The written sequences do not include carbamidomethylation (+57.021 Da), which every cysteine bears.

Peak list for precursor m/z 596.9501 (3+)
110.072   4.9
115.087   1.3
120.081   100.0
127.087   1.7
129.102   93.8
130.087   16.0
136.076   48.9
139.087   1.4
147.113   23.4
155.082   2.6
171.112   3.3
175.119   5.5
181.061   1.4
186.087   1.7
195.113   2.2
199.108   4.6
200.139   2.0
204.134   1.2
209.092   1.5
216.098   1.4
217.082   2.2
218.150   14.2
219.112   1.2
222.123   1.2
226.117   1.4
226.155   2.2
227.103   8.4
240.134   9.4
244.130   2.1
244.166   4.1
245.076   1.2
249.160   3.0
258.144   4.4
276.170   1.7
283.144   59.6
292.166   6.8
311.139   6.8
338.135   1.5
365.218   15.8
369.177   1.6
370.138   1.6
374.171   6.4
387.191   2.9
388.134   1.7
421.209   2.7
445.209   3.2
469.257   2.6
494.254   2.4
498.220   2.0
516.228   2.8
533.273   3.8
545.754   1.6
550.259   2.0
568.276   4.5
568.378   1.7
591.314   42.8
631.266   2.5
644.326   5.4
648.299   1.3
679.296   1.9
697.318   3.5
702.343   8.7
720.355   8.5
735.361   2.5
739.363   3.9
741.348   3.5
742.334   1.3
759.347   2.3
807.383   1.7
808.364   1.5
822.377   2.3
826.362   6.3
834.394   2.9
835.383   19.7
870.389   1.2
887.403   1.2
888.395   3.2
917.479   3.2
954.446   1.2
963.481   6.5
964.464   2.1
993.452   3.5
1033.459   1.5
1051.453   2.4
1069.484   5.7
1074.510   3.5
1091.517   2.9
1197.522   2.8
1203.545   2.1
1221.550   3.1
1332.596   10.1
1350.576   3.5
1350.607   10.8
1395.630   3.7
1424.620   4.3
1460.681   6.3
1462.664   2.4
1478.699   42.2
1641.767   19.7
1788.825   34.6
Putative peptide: FYKEEEKN[Deamidated]EPEFAK [99%]
Formula: C82H117N17O28; Protein: Phosphoglycerate kinase (LOC100831948, I1HI25); Residues: 196-209; Taxon: Brachypodium distachyon; Neutral mass: 1787.828 Da
Annotation: imm(F) (120.08); y1-H2O (129.10); a2 (283.14); imm(Y) (136.08); y5 (591.31); y12 (1478.70); p (1788.83); y1 (147.11); y13 (1641.77); y7 (835.38); y1-NH3 (130.09); y3 (365.22); y2 (218.15); y11 (1350.61); y11-H2O (1332.60); int KE-H2O (240.13); y6-H2O (702.34); y6 (720.36); int EP (227.10); int YK (292.17); b2 (311.14); y8 (963.48); int PEF (374.17); b6 (826.36); y12-H2O (1460.68); b8 (1069.48); int EP-CO (199.11); b4 (568.28); int KE (258.14); b11 (1424.62); y9-H2O (1074.51); b5 (697.32); int PEFA (445.21); int KEEE (516.23); int YKE (421.21); int N[Deamidated]E-CO (217.08); int KN[Deamidated] (244.13); y10-H2O (1203.55); y2-H2O (200.14); int EEE (388.13); int EP-H2O (209.09); b10²⁺ (648.30); int FA (219.11); int N[Deamidated]E (245.08)

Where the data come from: Derived from Brachypodium distachyon. Sample details: material: leaf; health: healthy; extract: co-immunoprecipitation eluate, in-gel trypsin digest. Protease: trypsin. Acquisition instrument: Q Exactive HF. Multiply charged fragments may be listed at their singly charged m/z, since the data were charge-deconvoluted.